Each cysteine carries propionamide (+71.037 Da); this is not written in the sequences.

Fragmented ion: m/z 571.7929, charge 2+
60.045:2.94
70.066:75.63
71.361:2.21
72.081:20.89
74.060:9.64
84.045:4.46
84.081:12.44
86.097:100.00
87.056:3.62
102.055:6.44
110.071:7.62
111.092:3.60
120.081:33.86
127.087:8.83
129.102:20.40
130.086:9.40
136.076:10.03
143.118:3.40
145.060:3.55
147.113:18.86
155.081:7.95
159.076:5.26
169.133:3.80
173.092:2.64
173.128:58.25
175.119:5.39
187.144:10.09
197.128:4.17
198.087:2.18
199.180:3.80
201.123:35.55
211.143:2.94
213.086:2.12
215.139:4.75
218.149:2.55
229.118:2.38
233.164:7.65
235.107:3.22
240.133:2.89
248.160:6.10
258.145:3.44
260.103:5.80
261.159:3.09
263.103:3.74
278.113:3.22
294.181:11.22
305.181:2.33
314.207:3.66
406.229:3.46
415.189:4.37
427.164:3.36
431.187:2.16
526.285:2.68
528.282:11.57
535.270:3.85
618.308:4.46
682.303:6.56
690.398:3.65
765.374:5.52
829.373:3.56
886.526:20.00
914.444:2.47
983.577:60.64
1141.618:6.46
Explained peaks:
m/z 147.113: y1 +K
m/z 218.149: y2 +A
m/z 305.181: y3 +S
m/z 406.229: y4 +T
m/z 535.270: y5 +E
m/z 682.303: y6 +M[Oxidation]
m/z 829.373: y7 +F
m/z 415.189: y7^2
m/z 201.123: b2 +SL
m/z 314.207: b3 +L
m/z 129.102: y1-H2O
m/z 130.086: y1-NH3
m/z 618.308: y6-CH4SO
m/z 765.374: y7-CH4SO
m/z 60.045: a1
m/z 173.128: a2
m/z 159.076: internal-SA
m/z 233.164: internal-LF-CO
m/z 261.159: internal-LF
m/z 74.060: imm. T
m/z 84.045: imm. E-H2O
m/z 84.081: imm. K-NH3
m/z 86.097: imm. L/I
m/z 102.055: imm. E
m/z 120.081: imm. F
Peptide: SLLFM[Oxidation]ETSAK
P(correct): 99%
Explained intensity: 52% | Bond coverage: 8 of 9 | Observed mass: 1141.571 Da | Residues whose order the peaks leave open: S1-L2

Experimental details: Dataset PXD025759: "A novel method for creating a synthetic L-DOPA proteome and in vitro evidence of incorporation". Species sampled: Homo sapiens. Recorded for this sample: strain: SH-SY5Y; material: cell lysate tryptic digest (pooled, untreated cells); treatment: tyrosinase conversion; dose: tyrosinase:peptide 1:1. Proteolysis: trypsin. The experiment used Q Exactive as its mass spectrometer.